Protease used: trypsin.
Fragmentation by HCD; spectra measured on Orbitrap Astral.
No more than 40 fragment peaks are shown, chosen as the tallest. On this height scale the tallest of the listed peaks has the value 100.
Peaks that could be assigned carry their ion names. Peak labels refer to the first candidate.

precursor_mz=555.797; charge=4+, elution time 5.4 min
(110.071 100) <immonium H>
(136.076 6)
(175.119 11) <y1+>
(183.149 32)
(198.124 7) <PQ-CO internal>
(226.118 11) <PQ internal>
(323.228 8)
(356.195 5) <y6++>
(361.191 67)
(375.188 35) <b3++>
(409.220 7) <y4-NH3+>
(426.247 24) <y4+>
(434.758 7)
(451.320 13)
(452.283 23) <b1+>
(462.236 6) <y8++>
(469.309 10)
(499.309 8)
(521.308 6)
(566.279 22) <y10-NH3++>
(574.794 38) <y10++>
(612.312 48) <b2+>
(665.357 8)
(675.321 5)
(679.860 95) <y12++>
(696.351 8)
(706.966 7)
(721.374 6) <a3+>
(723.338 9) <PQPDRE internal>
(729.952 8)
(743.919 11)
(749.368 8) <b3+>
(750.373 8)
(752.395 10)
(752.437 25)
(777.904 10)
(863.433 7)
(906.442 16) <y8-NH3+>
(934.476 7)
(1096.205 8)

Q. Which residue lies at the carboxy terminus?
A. R (arginine).

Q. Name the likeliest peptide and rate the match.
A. [TMTpro]-FC[Carbamidomethyl]HLPIPQPDREPPGR, almost certain

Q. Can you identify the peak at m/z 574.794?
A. The ion at m/z 574.794 is y10++, corresponding to the last 10 residues (PQPDREPPGR), charge 2+.

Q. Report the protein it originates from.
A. Latent-transforming growth factor beta-binding protein 2 (LTBP2, Q14767), residues 426 to 441.